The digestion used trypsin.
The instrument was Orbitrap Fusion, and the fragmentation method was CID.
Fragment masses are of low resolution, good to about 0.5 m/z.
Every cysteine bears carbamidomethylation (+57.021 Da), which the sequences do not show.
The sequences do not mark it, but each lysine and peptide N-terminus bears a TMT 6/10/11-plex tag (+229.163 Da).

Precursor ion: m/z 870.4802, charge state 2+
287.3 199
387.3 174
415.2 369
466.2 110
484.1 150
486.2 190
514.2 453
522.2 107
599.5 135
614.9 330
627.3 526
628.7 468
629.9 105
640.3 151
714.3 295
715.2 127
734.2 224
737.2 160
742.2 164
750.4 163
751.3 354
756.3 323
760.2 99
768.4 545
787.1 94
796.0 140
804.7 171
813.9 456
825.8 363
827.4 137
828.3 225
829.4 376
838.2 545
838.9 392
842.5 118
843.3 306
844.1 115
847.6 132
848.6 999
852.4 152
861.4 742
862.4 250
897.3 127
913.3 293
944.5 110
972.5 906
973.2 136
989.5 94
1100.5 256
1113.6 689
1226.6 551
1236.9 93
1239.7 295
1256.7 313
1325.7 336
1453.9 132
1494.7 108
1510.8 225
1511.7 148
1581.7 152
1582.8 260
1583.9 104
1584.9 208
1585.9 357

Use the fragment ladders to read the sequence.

With a charge of 2+, the precursor at m/z 870.4802 amounts to 1738.946 Da as a neutral molecule.

y ladder as read from the C-terminus, with water plus a proton (19.018) as the base:
y? 484.1: +465.1 = an open gap
y? 640.3: +156.2 = R
y? 768.4: +128.1 = Q
y? 897.3: +128.9 = E
y? 1113.6: +216.3 = a gap consistent with D + T, or E + S
y? 1226.6: +113.0 = L/I
y? 1325.7: +99.1 = V
y? 1453.9: +128.2 = Q
Beyond the last y ion, up to the whole peptide (MH+): 286.1 = G with the terminal +229.16

Take a proton (1.007) as the start and read the b series from the N-terminus:
b1 287.3: +286.3 = G with the terminal +229.16
b2 415.2: +127.9 = Q
b3 514.2: +99.0 = V
b4 627.3: +113.1 = L/I
b5 714.3: +87.0 = S
b6 843.3: +129.0 = E
b7 972.5: +129.2 = E
b8 1100.5: +128.0 = Q
b9 1256.7: +156.2 = R
Beyond the last b ion, up to the whole peptide (MH+, less water): 465.2 = an open gap

Together the steps give GQVLSEEQR<465.1>, with each open stretch written as its mass. I and L are not distinguished.

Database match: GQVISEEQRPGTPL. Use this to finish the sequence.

465.1: PGTPL, 465.259 by calculation
Peptide mass: 1738.942 Da (calculated).

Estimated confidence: 99%
Marked peaks: y5 (484.1); y6 (640.3); y7 (768.4); y8 (897.3); y10 (1113.6); y11 (1226.6); y12 (1325.7); y13 (1453.9); b1 (287.3); b2 (415.2); b3 (514.2); b4 (627.3); b5 (714.3); b6 (843.3); b7 (972.5); b8 (1100.5); b9 (1256.7); b9^2+ (628.7); b12^2+ (756.3); y5-H2O (466.2); y7-H2O (750.4); b9-NH3 (1239.7); b12-NH3 (1494.7); a3 (486.2); a4 (599.5); a7 (944.5); y4 or a2 (387.3); prec-H2O^2+ (861.4); b5 13C (715.2); b6 13C (844.1)